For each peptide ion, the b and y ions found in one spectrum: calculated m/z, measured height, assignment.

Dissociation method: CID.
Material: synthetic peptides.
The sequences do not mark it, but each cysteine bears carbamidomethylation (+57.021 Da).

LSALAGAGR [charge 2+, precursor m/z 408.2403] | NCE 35
175.119 0.009 = y1
180.603 0.001 = y4^2+
201.123 0.172 = b2
216.122 0.001 = y5^2+
232.140 0.065 = y2
272.160 0.145 = b3
303.178 0.072 = y3
308.182 0.069 = y7^2+
351.698 0.012 = y8^2+
360.199 1.000 = y4
385.245 0.282 = b4
431.236 0.787 = y5
456.282 0.509 = b5
513.303 0.038 = b6
544.320 0.284 = y6
584.340 0.044 = b7
615.357 0.538 = y7
641.362 0.008 = b8
702.389 0.091 = y8

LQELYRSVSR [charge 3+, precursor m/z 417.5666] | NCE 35
175.119 0.014 = y1
181.113 0.002 = y3^2+
224.629 0.003 = y4^2+
242.150 0.738 = b2
262.151 0.057 = y2
302.680 0.091 = y5^2+
361.219 0.018 = y3
371.193 0.124 = b3
384.212 0.263 = y6^2+
402.224 0.078 = b6^2+
440.754 0.015 = y7^2+
445.740 0.023 = b7^2+
448.251 0.089 = y4
484.277 0.036 = b4
495.274 0.019 = b8^2+
538.790 0.003 = b9^2+
569.304 1.000 = y9^2+
604.353 0.001 = y5
647.340 0.009 = b5
803.441 0.001 = b6
890.473 0.003 = b7

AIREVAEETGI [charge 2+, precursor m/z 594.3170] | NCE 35
185.128 0.064 = b2
189.123 0.148 = y2
290.171 0.337 = y3
341.230 0.105 = b3
385.214 0.009 = b7^2+
419.214 0.336 = y4
449.735 0.076 = b8^2+
470.272 0.114 = b4
500.259 0.771 = b9^2+
502.256 0.051 = y9^2+
528.770 0.670 = b10^2+
548.256 0.271 = y5
569.341 0.524 = b5
619.293 0.304 = y6
640.378 0.467 = b6
718.362 0.054 = y7
769.420 0.903 = b7
847.404 0.099 = y8
898.463 1.000 = b8
999.511 0.768 = b9
1003.505 0.092 = y9
1056.532 0.382 = b10

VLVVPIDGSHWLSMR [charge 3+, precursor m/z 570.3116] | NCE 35
175.119 0.002 = y1
197.099 0.001 = y3^2+
213.160 0.131 = b2
306.159 0.001 = y2
312.228 0.097 = b3
346.681 0.001 = y5^2+
393.191 0.003 = y3
411.297 0.077 = b4
415.211 0.004 = y6^2+
458.727 0.005 = y7^2+
487.237 0.010 = y8^2+
506.276 0.010 = y4
508.349 0.005 = b5
509.290 0.004 = b10^2+
544.751 0.014 = y9^2+
602.330 0.006 = b11^2+
621.433 0.005 = b6
649.819 0.400 = y11^2+
658.872 0.002 = b12^2+
692.355 0.045 = y5
699.353 0.235 = y12^2+
702.388 0.004 = b13^2+
736.460 0.003 = b7
748.888 1.000 = y13^2+
767.908 0.004 = b14^2+
793.482 0.005 = b8
805.430 0.048 = y14^2+
829.414 0.002 = y6
880.514 0.002 = b9
916.446 0.002 = y7
973.467 0.003 = y8
1017.573 0.001 = b10
1088.494 0.002 = y9
1201.578 0.001 = y10
1298.631 0.001 = y11

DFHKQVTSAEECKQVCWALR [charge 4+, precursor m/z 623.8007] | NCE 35
175.119 0.006 = y1
176.757 0.001 = b4^3+
180.124 0.002 = y3^2+
219.443 0.003 = b5^3+
252.466 0.011 = b6^3+
263.103 0.024 = b2
264.632 0.009 = b4^2+
273.163 0.011 = y4^2+
286.149 0.007 = b7^3+
288.203 0.048 = y2
315.159 0.019 = b8^3+
328.661 0.020 = b5^2+
353.179 0.053 = y5^2+
354.196 0.027 = y8^3+
359.240 0.099 = y3
378.195 0.079 = b6^2+
400.162 0.088 = b3
402.713 0.043 = y6^2+
407.539 0.020 = y9^3+
428.719 0.154 = b7^2+
450.553 0.033 = y10^3+
466.742 0.028 = y7^2+
472.235 0.060 = b8^2+
493.567 0.059 = y11^3+
507.754 0.101 = b9^2+
517.247 0.051 = y12^3+
520.909 0.019 = b13^3+
528.257 0.103 = b4
530.790 0.098 = y8^2+
545.319 0.297 = y4
546.257 0.700 = y13^3+
563.595 0.122 = b14^3+
572.275 0.130 = b10^2+
579.940 0.176 = y14^3+
596.618 0.189 = b15^3+
610.805 0.284 = y9^2+
612.963 0.107 = y15^3+
636.796 0.102 = b11^2+
649.961 0.127 = b16^3+
655.649 0.012 = y16^3+
656.315 0.069 = b5
675.326 0.330 = y10^2+
698.347 0.165 = y17^3+
705.350 0.352 = y5
711.988 0.021 = b17^3+
716.812 0.063 = b12^2+
735.667 0.062 = b18^3+
739.848 0.615 = y11^2+
755.383 0.154 = b6
773.361 0.029 = b19^3+
775.366 0.481 = y12^2+
780.859 0.109 = b13^2+
804.419 0.159 = y6
818.882 1.000 = y13^2+
844.888 0.144 = b14^2+
856.431 0.067 = b7
869.406 0.373 = y14^2+
894.423 0.109 = b15^2+
918.940 0.031 = y15^2+
932.477 0.095 = y7
943.463 0.027 = b8
974.438 0.057 = b16^2+
982.969 0.038 = y16^2+
1014.500 0.027 = b9
1047.017 0.007 = y17^2+
1060.572 0.012 = y8
1102.996 0.004 = b18^2+
1115.546 0.002 = y18^2+
1143.543 0.010 = b10
1159.538 0.001 = b19^2+
1220.603 0.005 = y9
1272.585 0.004 = b11
1349.645 0.003 = y10
1432.616 0.001 = b12
1549.725 0.001 = y12
1560.711 0.001 = b13